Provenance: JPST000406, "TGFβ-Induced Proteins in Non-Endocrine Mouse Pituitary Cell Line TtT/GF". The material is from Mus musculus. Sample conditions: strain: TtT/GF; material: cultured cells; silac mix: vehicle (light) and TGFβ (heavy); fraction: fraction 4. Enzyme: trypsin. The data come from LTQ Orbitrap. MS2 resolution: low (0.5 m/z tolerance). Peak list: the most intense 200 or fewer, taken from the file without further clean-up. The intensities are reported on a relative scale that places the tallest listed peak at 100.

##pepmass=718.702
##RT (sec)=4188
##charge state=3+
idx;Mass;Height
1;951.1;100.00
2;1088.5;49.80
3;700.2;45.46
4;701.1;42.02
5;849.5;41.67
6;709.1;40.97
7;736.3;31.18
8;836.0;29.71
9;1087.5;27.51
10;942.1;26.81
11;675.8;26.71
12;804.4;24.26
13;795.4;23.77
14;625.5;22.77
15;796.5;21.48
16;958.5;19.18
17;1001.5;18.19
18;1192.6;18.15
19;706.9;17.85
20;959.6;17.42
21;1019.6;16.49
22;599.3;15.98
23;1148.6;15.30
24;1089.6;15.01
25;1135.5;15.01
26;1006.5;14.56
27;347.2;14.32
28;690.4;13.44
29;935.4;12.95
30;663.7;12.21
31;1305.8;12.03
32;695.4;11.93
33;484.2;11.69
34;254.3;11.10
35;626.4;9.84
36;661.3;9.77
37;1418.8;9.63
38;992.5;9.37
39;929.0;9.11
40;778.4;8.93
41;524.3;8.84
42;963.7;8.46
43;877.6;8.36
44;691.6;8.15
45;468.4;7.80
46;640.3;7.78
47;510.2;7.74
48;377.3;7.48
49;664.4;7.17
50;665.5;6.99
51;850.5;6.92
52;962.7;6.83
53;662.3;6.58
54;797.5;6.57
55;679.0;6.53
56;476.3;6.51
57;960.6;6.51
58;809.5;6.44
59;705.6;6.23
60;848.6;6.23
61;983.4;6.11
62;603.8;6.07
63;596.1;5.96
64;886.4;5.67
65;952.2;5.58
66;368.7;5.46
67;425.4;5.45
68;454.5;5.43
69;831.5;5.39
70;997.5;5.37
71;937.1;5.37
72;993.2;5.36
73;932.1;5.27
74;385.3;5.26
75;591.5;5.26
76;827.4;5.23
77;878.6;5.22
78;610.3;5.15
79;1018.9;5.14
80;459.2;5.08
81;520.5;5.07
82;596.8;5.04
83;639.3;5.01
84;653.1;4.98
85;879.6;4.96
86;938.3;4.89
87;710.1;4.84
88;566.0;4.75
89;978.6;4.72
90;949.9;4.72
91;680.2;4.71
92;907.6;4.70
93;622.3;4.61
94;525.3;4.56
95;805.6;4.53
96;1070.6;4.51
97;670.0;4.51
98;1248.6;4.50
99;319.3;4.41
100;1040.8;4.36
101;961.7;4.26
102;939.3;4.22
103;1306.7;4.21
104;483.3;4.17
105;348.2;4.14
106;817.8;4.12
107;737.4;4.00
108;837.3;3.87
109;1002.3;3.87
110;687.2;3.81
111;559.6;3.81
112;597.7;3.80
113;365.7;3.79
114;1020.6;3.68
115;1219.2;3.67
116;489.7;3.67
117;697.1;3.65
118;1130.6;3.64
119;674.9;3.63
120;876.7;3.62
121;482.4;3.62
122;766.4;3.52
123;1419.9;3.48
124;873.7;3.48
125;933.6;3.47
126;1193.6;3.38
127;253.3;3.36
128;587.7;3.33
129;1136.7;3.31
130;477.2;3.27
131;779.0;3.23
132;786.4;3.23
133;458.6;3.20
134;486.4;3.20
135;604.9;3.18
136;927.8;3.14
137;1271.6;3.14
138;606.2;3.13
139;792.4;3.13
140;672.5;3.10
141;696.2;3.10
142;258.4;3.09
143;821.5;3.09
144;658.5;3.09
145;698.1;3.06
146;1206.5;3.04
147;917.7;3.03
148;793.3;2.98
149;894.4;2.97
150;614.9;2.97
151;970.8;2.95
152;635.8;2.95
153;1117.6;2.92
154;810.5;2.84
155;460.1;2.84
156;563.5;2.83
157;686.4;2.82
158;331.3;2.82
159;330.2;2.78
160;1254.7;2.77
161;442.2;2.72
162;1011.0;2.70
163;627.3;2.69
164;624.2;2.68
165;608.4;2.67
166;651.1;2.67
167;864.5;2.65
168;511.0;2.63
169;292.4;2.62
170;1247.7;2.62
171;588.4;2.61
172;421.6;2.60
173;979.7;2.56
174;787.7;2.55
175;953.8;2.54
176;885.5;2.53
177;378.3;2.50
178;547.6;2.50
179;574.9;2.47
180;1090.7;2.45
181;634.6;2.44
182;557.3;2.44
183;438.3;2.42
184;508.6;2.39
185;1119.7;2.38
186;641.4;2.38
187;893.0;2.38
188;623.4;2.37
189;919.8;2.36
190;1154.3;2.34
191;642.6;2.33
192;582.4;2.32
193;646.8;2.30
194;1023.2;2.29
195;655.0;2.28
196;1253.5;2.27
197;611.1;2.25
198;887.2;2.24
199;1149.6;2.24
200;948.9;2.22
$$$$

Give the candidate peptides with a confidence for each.
ER[+6.0201]VEAVNMAEGIIHDTETK[+6.0201] [high, 99%]

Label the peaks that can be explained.
  951.1 b17++
  849.5 y7+
  736.3 y6+
  836.0 b15++
  942.1 b17-H2O++
  675.8 y12++ or y18+++
  804.4 b7+
  1001.5 b18++
  1192.6 b11+
  1019.6 y9+
  599.3 y5+
  1148.6 y10+
  1135.5 b10+
  1006.5 b9+
  690.4 b6+
  935.4 b8+
  1305.8 b12+
  484.2 y4+
  254.3 y2+
  1418.8 b13+
  992.5 b18-H2O++
  778.4 b14++
  877.6 b16-H2O++
  850.5 y7+ 13C
  805.6 b7+ 13C
  1306.7 b12+ 13C
  737.4 y6+ 13C
  1020.6 y9+ 13C
  1419.9 b13+ 13C
  1193.6 b11+ 13C
  1136.7 b10+ 13C
  1149.6 y10+ 13C

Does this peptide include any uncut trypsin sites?
Count: 0.

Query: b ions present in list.
b6, b7, b8, b9, b10, b11, b12, b13, b14, b15, b17 and b18.

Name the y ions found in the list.
y2, y4, y5, y6, y7, y9 and y10.

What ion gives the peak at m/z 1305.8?
It is b12+ at m/z 1305.8: the first 12 residues (ERVEAVNMAEGI), charge 1+.